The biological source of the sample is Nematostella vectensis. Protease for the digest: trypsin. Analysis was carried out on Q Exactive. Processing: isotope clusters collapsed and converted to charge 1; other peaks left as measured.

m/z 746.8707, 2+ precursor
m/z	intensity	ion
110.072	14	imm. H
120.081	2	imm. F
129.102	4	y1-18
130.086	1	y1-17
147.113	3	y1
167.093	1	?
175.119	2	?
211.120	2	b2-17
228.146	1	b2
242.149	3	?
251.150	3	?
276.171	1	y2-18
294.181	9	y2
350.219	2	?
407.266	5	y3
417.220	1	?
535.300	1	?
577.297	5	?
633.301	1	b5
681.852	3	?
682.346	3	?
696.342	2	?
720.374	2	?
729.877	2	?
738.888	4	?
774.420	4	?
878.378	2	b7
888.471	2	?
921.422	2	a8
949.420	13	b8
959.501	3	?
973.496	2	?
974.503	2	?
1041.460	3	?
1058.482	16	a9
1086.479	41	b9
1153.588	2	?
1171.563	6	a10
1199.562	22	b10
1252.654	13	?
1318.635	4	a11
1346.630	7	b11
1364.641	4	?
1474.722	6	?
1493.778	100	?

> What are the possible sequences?
ARFEEMNAHLFK
Reliability: firm

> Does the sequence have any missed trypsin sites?
1 in total, after R2.

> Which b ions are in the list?
b2, b5, b7, b8, b9, b10 and b11.

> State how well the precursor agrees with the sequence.
m/z (calc) = 746.8719; error = -1.6 ppm.